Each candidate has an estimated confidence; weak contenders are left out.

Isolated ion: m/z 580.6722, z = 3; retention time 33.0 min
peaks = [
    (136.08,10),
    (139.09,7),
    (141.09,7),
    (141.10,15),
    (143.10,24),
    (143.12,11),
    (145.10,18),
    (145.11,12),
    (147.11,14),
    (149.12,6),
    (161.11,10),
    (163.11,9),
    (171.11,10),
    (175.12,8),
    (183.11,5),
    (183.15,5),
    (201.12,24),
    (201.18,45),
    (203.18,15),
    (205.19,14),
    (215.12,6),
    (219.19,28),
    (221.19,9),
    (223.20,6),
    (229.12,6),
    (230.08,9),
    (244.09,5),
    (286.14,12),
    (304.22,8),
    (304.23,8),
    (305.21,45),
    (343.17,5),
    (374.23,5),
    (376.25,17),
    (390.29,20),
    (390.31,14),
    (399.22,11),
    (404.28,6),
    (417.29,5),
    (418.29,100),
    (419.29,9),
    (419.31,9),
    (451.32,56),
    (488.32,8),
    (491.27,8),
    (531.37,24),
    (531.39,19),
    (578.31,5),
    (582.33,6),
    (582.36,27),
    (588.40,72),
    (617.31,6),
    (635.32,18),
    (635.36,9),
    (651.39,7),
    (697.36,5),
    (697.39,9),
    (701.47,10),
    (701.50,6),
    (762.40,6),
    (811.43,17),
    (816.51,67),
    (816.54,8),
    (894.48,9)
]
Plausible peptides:
* [iTRAQ8plex]-IIGIDINDMK[iTRAQ8plex] | 0.99
PTMs: an iTRAQ 8-plex tag on the N-terminus and an iTRAQ 8-plex tag on K10
Molecular formula: C63[13C]14H134N18[15N]2O22S
Calculated mass: 1739.0113 Da
Explained intensity: 45%
Backbone bonds with an ion: 8 of 9
Observed mass: 1738.995 Da
Order not fixed by the main ion series: I4-D5
Peaks accounted for: int. GID at 286.14, cleaved tag at 305.21, a1 at 390.29, int. IGID at 399.22, b1 at 418.29, y1 at 451.32, b2 at 531.37, y2 at 582.36, b3 at 588.40, y3 at 697.39, y4 at 811.43, b5 at 816.51

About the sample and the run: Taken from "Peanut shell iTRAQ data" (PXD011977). Sample source (organism): Arachis hypogaea. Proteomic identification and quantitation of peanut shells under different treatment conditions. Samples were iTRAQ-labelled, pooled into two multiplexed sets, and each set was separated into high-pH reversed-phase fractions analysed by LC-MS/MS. Sample details: run type: fraction series; material: shell; extract: high-pH reversed-phase peptide fraction; itraq channels: mixed treatment conditions. The proteins were cleaved with trypsin. Run on TripleTOF 5600.